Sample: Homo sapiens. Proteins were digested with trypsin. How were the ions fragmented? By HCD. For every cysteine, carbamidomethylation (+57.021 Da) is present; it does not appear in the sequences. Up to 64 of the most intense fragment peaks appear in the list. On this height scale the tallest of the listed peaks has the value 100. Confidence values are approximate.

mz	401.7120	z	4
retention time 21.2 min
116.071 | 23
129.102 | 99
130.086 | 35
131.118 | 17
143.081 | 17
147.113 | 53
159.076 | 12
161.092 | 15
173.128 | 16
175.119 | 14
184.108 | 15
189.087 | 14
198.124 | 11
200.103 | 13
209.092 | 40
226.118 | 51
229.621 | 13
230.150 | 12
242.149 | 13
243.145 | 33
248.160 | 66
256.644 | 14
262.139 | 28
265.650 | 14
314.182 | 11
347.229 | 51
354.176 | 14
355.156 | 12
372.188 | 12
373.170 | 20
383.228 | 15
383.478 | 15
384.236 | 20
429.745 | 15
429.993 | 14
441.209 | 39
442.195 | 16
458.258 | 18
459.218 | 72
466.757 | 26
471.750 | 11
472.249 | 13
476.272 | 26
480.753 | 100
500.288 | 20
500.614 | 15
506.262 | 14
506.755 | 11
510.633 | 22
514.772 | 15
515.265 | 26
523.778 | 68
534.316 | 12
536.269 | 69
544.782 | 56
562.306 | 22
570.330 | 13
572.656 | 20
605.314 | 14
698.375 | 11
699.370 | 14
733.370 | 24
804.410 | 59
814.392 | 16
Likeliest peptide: NKESVNKAQEEVTK
Probability: 99%
Modifications: none | Elemental formula: C66H114N20O26 | Monoisotopic mass: 1602.8213 Da | Error: -1.5 ppm | Protein: Structural maintenance of chromosomes protein 2 (SMC2, O95347) | Residues: 864-877 | Organism: Homo sapiens | Measured neutral mass: 1602.819 Da
Peaks accounted for:
147.113: y(1)
248.160: y(2)
347.229: y(3)
476.272: y(4)
605.314: y(5)
733.370: y(6)
804.410: y(7)
466.757: y(8) 2+
523.778: y(9) 2+
243.145: b(2)
372.188: b(3)
459.218: b(4)
129.102: y(1)-H2O
130.086: y(1)-NH3
230.150: y(2)-H2O
116.071: y(2)-NH3 2+
458.258: y(4)-H2O
514.772: y(9)-H2O 2+
515.265: y(9)-NH3 2+
226.118: b(2)-NH3
354.176: b(3)-H2O
441.209: b(4)-H2O
442.195: b(4)-NH3
200.103: AQ internal
314.182: NKA internal